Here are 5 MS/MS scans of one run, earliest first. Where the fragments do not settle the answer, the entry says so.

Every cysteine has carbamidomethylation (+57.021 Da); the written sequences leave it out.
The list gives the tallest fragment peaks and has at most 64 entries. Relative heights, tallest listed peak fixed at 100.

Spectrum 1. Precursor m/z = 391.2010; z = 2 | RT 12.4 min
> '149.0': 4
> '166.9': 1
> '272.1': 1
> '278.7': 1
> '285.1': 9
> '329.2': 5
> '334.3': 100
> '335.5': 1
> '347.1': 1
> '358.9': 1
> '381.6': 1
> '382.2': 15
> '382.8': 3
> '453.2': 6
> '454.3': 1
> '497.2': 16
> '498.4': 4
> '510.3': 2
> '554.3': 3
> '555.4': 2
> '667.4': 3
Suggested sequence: no reliable match
Neutral mass: 780.387 Da

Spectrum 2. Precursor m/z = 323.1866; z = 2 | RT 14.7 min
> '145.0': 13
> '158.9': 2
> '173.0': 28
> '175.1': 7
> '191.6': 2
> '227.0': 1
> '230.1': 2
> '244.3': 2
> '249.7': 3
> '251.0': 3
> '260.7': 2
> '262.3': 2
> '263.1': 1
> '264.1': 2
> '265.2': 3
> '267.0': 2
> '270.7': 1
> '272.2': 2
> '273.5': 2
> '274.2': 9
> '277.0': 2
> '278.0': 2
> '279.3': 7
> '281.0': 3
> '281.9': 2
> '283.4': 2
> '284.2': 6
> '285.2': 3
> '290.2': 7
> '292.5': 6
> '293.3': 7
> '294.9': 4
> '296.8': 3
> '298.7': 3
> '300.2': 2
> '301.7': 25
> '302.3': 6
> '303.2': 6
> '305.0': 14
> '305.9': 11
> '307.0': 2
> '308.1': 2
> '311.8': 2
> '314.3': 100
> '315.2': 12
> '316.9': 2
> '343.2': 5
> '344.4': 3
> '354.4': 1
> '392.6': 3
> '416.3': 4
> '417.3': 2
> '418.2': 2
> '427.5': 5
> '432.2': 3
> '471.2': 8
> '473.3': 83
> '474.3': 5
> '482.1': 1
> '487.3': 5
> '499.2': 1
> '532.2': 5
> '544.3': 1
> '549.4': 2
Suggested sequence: no confident match
Neutral mass: 644.359 Da

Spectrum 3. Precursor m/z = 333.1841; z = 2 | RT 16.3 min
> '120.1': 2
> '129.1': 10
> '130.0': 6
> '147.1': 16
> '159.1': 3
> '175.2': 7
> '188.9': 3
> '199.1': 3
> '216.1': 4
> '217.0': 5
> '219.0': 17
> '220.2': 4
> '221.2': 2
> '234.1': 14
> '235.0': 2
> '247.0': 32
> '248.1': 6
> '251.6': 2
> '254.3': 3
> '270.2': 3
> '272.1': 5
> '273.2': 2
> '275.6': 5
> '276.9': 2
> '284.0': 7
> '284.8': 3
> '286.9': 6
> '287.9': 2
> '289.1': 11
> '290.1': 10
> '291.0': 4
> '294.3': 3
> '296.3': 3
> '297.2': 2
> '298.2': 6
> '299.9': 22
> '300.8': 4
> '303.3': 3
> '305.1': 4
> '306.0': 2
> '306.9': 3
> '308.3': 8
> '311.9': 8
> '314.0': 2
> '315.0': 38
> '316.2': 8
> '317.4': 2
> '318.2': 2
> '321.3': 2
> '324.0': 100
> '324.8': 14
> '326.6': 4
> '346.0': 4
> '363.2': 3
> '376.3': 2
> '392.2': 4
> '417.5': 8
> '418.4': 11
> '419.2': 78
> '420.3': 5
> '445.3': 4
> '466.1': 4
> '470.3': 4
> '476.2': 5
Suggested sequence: VFGGGTK (prob. 50%); something unlisted (prob. 50%)
Neutral mass: 664.354 Da
Assignments: y1 (147.1) | y3 (305.1) | y5 (419.2) | b2 (247.0) | b5 (418.4) | y1-H2O (129.1) | a2 (219.0) | parent-H2O++ (324.0) | imm(F) (120.1) | y5 isotope (420.3)

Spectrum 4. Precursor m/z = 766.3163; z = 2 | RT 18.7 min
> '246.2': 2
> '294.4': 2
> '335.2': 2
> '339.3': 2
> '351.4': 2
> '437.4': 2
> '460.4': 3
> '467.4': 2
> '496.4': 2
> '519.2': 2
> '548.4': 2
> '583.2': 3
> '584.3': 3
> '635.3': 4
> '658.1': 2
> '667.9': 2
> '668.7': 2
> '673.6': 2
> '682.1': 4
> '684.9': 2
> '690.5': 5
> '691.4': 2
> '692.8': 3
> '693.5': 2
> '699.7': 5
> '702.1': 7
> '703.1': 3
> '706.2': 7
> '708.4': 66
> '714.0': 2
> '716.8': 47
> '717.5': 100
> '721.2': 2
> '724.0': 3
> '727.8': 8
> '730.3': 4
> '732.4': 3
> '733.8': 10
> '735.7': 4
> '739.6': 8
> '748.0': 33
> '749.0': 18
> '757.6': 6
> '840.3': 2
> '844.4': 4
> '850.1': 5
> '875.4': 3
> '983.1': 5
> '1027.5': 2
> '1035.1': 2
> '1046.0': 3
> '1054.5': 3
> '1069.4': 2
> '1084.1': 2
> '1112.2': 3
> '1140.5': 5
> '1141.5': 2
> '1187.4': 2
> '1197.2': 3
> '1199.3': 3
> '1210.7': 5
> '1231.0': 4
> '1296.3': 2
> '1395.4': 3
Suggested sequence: none found
Neutral mass: 1530.618 Da

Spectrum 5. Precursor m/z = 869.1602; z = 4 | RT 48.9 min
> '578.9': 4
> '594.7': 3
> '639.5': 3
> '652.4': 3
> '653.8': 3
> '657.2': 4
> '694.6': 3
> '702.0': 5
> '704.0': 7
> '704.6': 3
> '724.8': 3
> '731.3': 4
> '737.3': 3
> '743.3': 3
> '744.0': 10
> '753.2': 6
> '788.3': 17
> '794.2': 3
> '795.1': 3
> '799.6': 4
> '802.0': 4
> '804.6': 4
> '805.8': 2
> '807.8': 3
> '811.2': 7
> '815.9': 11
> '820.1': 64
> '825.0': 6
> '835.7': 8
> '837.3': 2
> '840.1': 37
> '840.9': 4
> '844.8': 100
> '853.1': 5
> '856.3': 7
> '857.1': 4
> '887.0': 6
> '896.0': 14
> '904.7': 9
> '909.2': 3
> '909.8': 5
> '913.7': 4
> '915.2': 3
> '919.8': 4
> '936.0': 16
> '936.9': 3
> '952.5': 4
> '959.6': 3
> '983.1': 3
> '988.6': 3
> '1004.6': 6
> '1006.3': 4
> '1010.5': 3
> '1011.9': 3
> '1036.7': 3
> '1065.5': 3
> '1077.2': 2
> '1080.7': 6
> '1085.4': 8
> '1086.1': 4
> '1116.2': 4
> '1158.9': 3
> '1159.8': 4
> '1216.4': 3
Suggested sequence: no reliable match
Neutral mass: 3472.612 Da

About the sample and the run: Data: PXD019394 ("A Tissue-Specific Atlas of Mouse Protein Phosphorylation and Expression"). The sample comes from Mus musculus. Sample conditions: run type: fraction series; material: testis; extract: phosphopeptides, SCX-IMAC enrichment; fraction: 10. The sample was digested using trypsin. Data were collected with CID fragmentation on LTQ Orbitrap. Fragment tolerance: 0.5 m/z.